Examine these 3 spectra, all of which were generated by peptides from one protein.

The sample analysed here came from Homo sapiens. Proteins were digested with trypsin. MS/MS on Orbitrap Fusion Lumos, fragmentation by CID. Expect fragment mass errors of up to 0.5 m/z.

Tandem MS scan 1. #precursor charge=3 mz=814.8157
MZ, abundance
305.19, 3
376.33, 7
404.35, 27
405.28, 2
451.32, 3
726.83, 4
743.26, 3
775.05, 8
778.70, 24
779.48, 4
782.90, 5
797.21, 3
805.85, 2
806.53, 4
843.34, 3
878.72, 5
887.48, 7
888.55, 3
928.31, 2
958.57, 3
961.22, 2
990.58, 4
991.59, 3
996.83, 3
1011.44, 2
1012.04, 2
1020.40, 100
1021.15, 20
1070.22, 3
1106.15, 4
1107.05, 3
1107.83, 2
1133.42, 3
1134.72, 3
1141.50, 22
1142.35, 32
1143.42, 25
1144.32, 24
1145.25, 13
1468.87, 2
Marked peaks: a1 at 376.33, b1 at 404.35, b1 isotope at 405.28, y1 at 451.32, b11++ at 726.83, y13++ at 778.70, y15++ at 878.72, b6 at 887.48, b6 isotope at 888.55, y16++ at 928.31, b7 at 958.57, b17++ at 961.22, y8 at 990.58, y8 isotope at 991.59, b18++ at 996.83, y18++ at 1020.40
Peptide: [+304.2071]-VPSVAEAPQLRPAGTAAAK[+304.2071] - almost certain

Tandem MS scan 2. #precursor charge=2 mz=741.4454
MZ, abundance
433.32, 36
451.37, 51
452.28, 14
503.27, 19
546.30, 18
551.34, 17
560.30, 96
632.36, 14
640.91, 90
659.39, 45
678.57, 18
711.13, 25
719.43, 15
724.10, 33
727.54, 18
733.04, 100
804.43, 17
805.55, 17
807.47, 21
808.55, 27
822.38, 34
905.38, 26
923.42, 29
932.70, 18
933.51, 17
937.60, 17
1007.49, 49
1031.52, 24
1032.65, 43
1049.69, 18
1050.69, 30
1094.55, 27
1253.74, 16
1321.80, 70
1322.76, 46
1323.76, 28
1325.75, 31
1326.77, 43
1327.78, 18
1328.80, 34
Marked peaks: b1 at 433.32, y1 at 451.37, y1 isotope at 452.28, b2 at 546.30, y3 at 678.57, b4 at 804.43, y4 at 807.47, b5 at 932.70, b6 at 1031.52, y6 at 1049.69
Peptide: [+304.2071]-QLEEQVK[+304.2071] - almost certain

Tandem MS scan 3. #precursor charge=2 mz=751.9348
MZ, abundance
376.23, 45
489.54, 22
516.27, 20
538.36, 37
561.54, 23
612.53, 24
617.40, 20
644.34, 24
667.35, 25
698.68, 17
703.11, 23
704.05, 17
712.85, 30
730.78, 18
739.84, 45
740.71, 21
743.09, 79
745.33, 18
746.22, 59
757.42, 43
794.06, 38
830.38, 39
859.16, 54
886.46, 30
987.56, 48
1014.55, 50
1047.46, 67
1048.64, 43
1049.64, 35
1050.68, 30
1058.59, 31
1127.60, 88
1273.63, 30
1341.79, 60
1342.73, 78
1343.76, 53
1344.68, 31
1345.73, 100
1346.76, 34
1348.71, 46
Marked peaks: b1 at 376.23, y5 at 516.27, b3 at 617.40, y6 at 644.34, precursor-H2O++ at 743.09, y7 at 757.42, y8 at 886.46, b6 at 987.56, y9 at 1014.55, b7 at 1058.59, y10 at 1127.60
Peptide: [+304.2071]-ALQELQAAQAR - almost certain

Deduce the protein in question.
KN motif and ankyrin repeat domain-containing protein 2 (KANK2, Q63ZY3).

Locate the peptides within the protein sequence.
QLEEQVK (201-207), ALQELQAAQAR (299-309), VPSVAEAPQLRPAGTAAAK (538-556).

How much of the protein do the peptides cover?
They account for 37 of the protein's 851 residues (4%).